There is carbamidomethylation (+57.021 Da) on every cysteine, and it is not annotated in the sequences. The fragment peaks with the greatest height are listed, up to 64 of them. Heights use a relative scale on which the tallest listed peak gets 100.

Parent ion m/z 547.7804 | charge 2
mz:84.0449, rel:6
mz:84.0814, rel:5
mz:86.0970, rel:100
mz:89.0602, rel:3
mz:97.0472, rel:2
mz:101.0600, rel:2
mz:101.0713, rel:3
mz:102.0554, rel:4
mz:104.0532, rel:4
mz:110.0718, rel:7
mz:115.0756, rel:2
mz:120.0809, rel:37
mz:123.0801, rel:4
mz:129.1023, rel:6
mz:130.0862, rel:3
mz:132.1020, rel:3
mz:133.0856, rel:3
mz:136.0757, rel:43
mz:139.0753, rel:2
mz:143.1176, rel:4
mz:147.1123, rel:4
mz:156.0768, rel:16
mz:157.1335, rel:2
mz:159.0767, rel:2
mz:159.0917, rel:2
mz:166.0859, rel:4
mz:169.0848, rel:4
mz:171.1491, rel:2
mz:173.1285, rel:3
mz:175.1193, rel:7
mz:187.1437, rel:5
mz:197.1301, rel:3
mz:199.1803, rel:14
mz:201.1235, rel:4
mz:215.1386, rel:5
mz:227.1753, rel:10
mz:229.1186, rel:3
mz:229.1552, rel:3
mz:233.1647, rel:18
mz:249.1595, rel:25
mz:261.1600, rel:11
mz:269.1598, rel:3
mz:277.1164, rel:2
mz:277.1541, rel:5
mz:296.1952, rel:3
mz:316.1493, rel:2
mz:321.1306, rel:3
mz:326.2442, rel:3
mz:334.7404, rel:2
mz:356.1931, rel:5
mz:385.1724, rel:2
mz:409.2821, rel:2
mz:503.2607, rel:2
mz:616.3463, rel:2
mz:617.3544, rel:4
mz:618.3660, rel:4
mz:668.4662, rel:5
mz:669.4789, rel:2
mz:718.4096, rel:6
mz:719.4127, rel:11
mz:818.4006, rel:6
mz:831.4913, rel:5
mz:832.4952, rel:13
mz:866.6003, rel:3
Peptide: YLSDLFSIH
Confidence in the match: firm, 99%
Formula: C52H75N11O15
Monoisotopic mass: 1093.5444 Da
Bonds covered: 6 of 8
Source protein: Uncharacterized protein (GL50803_002777, D3KGB9)
Protein positions: 132-140
Stretches of unproven order: Y1-L2, S3-D4
Peak assignments: 86.0970: L/I immonium; 110.0718: H immonium; 120.0809: F immonium; 136.0757: Y immonium; 156.0768: y1+; 173.1285: LS-CO internal; 201.1235: LS internal; 229.1186: DL internal; 233.1647: LF-CO internal; 249.1595: a2+; 261.1600: LF internal; 269.1598: y2+; 277.1541: b2+; 316.1493: LSD internal; 356.1931: y3+; 503.2607: y4+; 616.3463: y5+; 818.4006: y7+

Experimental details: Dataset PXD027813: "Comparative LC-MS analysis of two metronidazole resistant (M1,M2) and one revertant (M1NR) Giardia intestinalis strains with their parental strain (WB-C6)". Source species: Giardia lamblia ATCC 50803. Recorded for this sample: material: trophozoite cells; medium: TYI-S-33; strain: WB-C6; genotype: parental, metronidazole sensitive. Digestion: trypsin. Data were collected with HCD fragmentation on Q Exactive Plus.